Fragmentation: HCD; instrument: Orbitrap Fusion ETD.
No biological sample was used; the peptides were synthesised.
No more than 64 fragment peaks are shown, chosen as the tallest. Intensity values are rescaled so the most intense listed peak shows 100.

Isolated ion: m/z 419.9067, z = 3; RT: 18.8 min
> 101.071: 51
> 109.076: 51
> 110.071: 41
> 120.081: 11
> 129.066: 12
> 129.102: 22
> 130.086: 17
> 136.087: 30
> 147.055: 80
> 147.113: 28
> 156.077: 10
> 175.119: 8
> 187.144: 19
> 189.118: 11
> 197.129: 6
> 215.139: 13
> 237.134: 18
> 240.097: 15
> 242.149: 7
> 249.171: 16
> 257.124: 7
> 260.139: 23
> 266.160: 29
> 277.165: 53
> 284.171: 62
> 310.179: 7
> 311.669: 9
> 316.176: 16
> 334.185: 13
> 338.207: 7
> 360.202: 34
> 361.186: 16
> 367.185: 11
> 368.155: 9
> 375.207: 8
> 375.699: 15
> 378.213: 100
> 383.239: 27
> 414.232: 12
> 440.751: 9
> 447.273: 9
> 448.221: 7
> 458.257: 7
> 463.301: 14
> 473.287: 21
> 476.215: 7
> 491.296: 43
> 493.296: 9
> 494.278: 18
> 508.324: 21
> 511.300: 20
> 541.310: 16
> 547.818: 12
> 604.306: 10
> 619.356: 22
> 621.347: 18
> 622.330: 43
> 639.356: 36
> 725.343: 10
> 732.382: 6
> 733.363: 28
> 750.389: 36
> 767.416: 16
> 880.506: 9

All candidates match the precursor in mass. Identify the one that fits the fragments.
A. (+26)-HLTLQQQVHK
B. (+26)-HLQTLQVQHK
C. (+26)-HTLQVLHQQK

(+26)-HLTLQQQVHK, labeled A. Matched b and y ions per candidate: 14 for A, 9 for B and 5 for C.

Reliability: 0.85
Peak assignments: imm. Q (101.071); imm. H (110.071); y(1)-H2O (129.102); y(1)-NH3 (130.086); a(1) (136.087); y(1) (147.113); int LT-CO (187.144); int LT-H2O (197.129); int LT (215.139); int VH (237.134); int LQ (242.149); a(2) (249.171); int QQ (257.124); y(2)-H2O (266.160); b(2) (277.165); y(2) (284.171); b(5)^2 (310.179); y(5)-NH3^2 (311.669); b(3)-H2O (360.202); y(6)-NH3^2 (375.699); b(3) (378.213); y(3) (383.239); parent-NH3^3 (414.232); y(7)^2 (440.751); a(4) (463.301); b(4)-H2O (473.287); b(4) (491.296); y(4) (511.300); y(9)^2 (547.818); b(5) (619.356); y(5)-NH3 (622.330); y(5) (639.356); y(6)-NH3 (750.389); y(6) (767.416); y(7) (880.506)